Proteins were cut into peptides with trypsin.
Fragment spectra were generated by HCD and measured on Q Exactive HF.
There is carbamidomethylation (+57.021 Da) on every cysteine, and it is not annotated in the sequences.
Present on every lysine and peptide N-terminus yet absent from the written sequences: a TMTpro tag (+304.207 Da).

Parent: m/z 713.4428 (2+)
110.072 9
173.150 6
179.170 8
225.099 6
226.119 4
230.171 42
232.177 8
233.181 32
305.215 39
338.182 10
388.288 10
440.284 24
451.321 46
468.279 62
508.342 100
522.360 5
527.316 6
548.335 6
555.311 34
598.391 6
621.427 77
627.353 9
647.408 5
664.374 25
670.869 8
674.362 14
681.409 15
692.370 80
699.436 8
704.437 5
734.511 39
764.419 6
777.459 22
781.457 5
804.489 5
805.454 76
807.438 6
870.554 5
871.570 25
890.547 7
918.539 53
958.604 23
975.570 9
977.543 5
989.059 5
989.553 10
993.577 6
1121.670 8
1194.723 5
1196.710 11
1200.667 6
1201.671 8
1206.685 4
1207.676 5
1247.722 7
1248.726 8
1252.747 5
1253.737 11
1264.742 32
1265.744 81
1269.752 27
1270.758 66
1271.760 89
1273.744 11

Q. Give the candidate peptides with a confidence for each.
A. YSHLIGK
Confidence in the match: 99%

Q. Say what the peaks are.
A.
451.32,y1+
508.34,y2+
621.43,y3+
734.51,y4+
871.57,y5+
958.60,y6+
468.28,b1+
555.31,b2+
692.37,b3+
805.45,b4+
918.54,b5+
674.36,b3-H2O+
440.28,a1+
527.32,a2+
664.37,a3+
777.46,a4+
890.55,a5+
704.44,p-H2O++
225.10,internal SH
338.18,internal SHL
110.07,imm H
305.22,tag ion
Looks chimeric with: TAAVCVAK, charge 2, m/z 714.43; its peaks: y2+ 522.36, b3+ 548.34, b4+ 647.41, y4+ 781.46, b5+ 807.44, b7+ 977.54